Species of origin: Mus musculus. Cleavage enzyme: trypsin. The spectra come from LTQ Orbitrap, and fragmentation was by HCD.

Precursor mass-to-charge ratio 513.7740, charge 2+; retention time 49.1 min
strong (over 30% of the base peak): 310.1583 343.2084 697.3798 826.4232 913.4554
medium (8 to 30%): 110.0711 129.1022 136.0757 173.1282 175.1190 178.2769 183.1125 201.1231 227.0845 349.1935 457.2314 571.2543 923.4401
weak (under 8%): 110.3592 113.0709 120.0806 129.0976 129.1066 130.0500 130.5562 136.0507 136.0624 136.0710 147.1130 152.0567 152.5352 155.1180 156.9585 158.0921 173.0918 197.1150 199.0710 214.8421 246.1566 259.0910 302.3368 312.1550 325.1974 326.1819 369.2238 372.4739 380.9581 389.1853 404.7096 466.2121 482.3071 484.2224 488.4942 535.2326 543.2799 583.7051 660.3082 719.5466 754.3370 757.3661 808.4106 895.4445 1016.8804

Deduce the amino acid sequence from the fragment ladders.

With m/z 513.7740 and charge 2+, the precursor has a neutral mass of 1025.533 Da.

From the C-terminus, the y series, with water plus one proton (19.018) as its origin:
y1 175.1190: +156.1012 = R
y2 246.1566: +71.0376 = A
y3 343.2084: +97.0518 = P
y4 697.3798: +354.1714 = K(+226.08)
y5 826.4232: +129.0434 = E
y6 913.4554: +87.0322 = S
Remaining mass between the last y ion and MH+: 113.09 = L/I

The match is the peptide LSEK(bio)PAR. Its calculated mass is 1025.533 Da. Caveat: nothing in these steps tells L from I.

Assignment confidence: 90%
Fragment matches: y3 at 343.2084; y6 at 913.4554; y4 at 697.3798; y5 at 826.4232; y1 at 175.1190; a2 at 173.1282; b2 at 201.1231; SEK(bio) internal at 571.2543; y6^2 at 457.2314; b2-H2O at 183.1125; y4^2 at 349.1935; y3-H2O at 325.1974; y6-H2O at 895.4445; y5-H2O^2 at 404.7096; EK(bio)-H2O internal at 466.2121; EK(bio) internal at 484.2224; y3-NH3 at 326.1819; y2 at 246.1566; y5-H2O at 808.4106; b3-H2O at 312.1550; y1-NH3 at 158.0921